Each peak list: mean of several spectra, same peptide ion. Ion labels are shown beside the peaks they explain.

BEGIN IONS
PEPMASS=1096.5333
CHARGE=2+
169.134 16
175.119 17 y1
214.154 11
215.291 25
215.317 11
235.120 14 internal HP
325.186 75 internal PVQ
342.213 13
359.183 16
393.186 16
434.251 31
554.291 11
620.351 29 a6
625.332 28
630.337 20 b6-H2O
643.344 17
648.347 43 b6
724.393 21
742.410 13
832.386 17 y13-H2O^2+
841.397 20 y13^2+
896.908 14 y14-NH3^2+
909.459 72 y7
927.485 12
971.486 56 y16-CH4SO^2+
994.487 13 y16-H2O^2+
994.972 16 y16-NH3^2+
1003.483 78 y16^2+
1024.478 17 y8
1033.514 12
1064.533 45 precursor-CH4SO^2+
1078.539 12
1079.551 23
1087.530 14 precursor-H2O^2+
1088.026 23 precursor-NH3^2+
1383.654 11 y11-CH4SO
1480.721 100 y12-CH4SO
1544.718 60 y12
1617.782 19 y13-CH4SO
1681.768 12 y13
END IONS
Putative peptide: SVPVQHPM[+15.9949]YIDGQFV[+15.9949]TWR
How sure: 85%
Lower-ranked matches: anything else (prob. 15%)
PTMs: oxidation on M8 and oxidation on V15; Monoisotopic mass: 2191.0521 Da; Backbone bonds with an ion: 6 of 17; Protein's organism: Escherichia coli

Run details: This one is from Escherichia coli. The spectra were recorded with HCD fragmentation.